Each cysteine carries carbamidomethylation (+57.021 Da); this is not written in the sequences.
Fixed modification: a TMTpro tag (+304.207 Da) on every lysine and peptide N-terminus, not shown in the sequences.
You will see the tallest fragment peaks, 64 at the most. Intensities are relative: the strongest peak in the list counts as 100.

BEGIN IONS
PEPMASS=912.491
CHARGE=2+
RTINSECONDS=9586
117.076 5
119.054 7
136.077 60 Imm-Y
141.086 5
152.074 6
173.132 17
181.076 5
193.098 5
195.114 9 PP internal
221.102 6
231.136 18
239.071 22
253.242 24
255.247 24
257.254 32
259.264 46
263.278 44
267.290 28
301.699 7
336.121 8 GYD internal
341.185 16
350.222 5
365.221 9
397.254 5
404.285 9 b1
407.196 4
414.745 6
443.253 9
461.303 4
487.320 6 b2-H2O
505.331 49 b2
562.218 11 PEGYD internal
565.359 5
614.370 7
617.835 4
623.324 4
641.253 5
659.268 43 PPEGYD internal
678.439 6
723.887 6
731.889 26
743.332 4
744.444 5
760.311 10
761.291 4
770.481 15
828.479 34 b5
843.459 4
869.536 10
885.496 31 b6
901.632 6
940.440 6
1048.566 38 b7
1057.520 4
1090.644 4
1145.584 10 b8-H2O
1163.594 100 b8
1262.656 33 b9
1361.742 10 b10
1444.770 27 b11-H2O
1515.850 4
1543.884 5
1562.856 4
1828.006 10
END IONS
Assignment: VTPPEGYDVVTVFP (very strong)
Matched intensity: 48% | Bond coverage: 8 of 13 | Residues the ladder does not order: P3-E5, T11-P14

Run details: Species: Cricetulus griseus. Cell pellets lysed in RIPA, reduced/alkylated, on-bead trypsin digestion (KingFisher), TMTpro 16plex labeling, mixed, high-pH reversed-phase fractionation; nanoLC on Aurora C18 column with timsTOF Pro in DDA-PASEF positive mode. The sample: run type: fraction series; strain: CHO-K1 GS; material: cells; extract: tryptic peptides, high pH reversed-phase fraction; fraction: fraction 2. For digestion, trypsin was used. MS instrument: timsTOF Pro.